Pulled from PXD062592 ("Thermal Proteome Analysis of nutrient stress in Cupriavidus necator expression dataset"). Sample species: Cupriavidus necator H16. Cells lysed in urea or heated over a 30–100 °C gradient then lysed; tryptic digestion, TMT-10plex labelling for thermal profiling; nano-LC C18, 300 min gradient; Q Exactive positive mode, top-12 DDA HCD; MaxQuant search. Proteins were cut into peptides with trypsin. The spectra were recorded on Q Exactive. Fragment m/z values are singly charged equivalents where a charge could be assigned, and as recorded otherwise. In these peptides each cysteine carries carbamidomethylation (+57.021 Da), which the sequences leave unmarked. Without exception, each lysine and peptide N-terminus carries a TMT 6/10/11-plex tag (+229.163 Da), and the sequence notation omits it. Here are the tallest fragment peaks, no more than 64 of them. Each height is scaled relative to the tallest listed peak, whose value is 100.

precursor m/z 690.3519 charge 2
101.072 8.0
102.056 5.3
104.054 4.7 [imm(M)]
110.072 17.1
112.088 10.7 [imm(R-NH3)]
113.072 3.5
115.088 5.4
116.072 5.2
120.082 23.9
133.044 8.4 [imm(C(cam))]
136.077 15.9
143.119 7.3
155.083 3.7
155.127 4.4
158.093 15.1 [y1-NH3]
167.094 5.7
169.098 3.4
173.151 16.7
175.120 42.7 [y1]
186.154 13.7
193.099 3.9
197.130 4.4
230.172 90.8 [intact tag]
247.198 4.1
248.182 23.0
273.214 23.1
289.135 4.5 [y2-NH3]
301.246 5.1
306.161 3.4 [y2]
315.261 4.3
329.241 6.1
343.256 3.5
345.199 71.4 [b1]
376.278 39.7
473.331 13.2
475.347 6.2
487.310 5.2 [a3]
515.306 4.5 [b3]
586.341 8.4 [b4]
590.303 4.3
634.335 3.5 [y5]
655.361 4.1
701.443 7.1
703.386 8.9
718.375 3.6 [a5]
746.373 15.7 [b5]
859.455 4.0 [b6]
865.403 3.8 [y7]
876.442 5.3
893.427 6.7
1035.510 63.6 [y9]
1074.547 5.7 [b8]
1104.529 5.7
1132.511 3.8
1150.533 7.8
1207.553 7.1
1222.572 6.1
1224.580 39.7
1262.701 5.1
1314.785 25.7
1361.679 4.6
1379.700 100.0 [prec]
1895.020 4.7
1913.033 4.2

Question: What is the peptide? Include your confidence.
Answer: {"N(deam)GLACLTNMR": "99%"}

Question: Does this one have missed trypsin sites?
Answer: Missed cleavages: none.

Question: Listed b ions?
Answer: b1, b3, b4, b5, b6 and b8.